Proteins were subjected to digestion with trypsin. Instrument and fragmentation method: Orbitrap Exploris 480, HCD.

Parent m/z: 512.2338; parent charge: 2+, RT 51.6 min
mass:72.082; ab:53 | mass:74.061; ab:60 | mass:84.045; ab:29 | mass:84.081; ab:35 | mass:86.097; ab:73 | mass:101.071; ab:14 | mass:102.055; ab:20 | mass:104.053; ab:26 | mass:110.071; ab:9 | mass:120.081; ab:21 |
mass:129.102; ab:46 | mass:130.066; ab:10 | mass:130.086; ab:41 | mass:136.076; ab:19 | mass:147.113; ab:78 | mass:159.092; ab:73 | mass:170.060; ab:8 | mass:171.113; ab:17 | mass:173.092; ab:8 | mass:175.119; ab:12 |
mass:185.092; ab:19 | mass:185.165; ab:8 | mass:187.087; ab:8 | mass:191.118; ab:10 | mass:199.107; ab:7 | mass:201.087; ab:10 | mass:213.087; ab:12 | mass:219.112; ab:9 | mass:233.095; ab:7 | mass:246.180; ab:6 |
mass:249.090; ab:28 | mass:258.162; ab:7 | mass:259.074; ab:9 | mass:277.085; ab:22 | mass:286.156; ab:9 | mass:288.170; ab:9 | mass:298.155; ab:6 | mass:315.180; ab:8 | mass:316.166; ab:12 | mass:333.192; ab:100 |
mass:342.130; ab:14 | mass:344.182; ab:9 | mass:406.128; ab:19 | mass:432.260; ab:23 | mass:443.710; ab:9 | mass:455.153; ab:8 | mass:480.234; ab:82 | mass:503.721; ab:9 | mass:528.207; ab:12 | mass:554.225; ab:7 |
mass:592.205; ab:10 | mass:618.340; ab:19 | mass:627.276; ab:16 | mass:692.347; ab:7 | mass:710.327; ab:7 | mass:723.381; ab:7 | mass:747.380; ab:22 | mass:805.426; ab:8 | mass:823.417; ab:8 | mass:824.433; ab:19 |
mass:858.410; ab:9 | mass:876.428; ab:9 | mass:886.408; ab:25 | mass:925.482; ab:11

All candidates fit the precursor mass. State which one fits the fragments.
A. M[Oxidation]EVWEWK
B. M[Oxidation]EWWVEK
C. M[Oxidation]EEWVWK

Chosen: C (M[Oxidation]EEWVWK).

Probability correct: 99%
Peaks accounted for:
147.113  y1
333.192  y2
432.260  y3
618.340  y4
747.380  y5
876.428  y6
277.085  b2
406.128  b3
592.205  b4
129.102  y1-H2O
130.086  y1-NH3
315.180  y2-H2O
316.166  y2-NH3
858.410  y6-H2O
213.087  b2-CH4SO
259.074  b2-H2O
342.130  b3-CH4SO
528.207  b4-CH4SO
627.276  b5-CH4SO
249.090  a2
480.234  prec-CH4SO 2+
503.721  prec-NH3 2+
258.162  int WV-CO
286.156  int WV
72.082  V immonium
84.045  E-H2O immonium
84.081  K-NH3 immonium
102.055  E immonium
104.053  M immonium
159.092  W immonium